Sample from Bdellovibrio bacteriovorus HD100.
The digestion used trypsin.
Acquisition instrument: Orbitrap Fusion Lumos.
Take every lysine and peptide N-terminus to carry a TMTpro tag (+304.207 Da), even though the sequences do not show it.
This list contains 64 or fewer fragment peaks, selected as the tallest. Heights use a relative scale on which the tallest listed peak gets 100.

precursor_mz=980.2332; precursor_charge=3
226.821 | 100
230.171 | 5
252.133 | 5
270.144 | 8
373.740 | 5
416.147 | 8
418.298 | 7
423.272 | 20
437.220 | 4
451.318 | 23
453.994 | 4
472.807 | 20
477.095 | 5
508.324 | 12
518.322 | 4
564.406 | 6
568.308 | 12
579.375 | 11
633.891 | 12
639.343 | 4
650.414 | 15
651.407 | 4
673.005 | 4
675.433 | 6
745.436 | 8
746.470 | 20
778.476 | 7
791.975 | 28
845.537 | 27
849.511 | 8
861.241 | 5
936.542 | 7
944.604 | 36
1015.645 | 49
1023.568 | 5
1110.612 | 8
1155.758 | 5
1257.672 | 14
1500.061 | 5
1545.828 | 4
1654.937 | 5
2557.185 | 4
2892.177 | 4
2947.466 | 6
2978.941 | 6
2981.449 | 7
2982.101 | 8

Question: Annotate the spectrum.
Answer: 451.318 = y1, 579.375 = y2, 650.414 = y3, 778.476 = y4, 849.511 = y5, 936.542 = y6, 1023.568 = y7, 1110.612 = y8, 1257.672 = y9, 418.298 = b1, 675.433 = b4, 746.470 = b5, 845.537 = b6, 944.604 = b7, 1015.645 = b8, 252.133 = APT-H2O internal, 270.144 = APT internal, 568.308 = PTALNA internal

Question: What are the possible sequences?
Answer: ITGVAVVAPTALNAVFSSSAQAQK - near certain